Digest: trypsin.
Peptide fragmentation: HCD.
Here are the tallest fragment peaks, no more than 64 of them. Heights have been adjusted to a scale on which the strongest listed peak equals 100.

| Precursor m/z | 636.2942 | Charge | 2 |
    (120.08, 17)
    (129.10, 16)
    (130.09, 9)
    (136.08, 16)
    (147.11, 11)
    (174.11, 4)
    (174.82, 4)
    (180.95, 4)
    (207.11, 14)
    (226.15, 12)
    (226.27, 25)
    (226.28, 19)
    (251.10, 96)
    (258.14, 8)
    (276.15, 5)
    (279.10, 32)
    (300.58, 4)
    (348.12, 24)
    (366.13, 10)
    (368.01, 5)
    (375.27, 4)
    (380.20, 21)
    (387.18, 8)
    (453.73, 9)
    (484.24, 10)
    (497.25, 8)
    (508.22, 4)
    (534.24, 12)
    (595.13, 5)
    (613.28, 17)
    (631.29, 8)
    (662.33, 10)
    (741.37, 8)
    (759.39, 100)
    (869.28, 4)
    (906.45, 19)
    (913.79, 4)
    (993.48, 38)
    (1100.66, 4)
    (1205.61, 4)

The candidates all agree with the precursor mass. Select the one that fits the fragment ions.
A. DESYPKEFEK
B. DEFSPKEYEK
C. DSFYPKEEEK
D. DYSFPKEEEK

It's D: DYSFPKEEEK. Matched fragment ions of the b and y series: 2 for A, 2 for B, 6 for C and 12 for D.

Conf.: very high, 99%
Ion assignments: Imm-F 120.08, y1-18 129.10, y1-17 130.09, Imm-Y 136.08, y1 147.11, int PK 226.15, a2 251.10, y2-18 258.14, y2 276.15, b2 279.10, b3-18 348.12, b3 366.13, y6^2 380.20, y3-18 387.18, y7^2 453.73, int PKEE 484.24, y8^2 497.25, y4 534.24, int PKEEE 613.28, y5 662.33, y6-18 741.37, y6 759.39, y7 906.45, y8 993.48